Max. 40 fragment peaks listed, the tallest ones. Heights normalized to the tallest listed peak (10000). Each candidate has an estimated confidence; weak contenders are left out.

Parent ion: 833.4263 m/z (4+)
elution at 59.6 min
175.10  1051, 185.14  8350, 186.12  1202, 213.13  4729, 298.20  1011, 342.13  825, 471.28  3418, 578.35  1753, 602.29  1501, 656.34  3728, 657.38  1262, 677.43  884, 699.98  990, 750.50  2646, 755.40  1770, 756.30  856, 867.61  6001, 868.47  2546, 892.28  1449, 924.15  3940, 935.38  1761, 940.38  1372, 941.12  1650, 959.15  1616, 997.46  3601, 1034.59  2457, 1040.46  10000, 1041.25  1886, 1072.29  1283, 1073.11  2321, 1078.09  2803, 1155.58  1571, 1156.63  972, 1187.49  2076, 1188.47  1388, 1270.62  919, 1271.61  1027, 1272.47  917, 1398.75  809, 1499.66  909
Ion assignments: 175.10 is y1, 185.14 is a2, 213.13 is b2, 342.13 is b3, 471.28 is y4, 578.35 is y11++, 656.34 is y6, 657.38 is y6 isotope, 699.98 is y13++, 750.50 is y14++, 755.40 is y7, 756.30 is y7 isotope, 867.61 is y16++, 868.47 is y8, 892.28 is y25+++, 924.15 is y17++, 935.38 is y26+++, 959.15 is y27+++, 997.46 is y28+++, 1040.46 is y29+++, 1078.09 is y30+++, 1155.58 is y11, 1156.63 is y11 isotope, 1187.49 is b11, 1188.47 is b11 isotope, 1270.62 is y12, 1398.75 is y13, 1499.66 is y14
Call: VLEN(deam)AEGDRTTPSIIAYTQDGETLVGQPAKR, 0.80; VLENAEGDR(cit)TTPSIIAYTQDGETLVGQPAKR, 0.10
Positional isomers that this scan does not fully resolve.
Neutral mass: 3329.676 Da

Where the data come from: enzyme=trypsin. Recorded with HCD fragmentation (instrument: Orbitrap Fusion). Fragment m/z values are accurate only to about 0.5.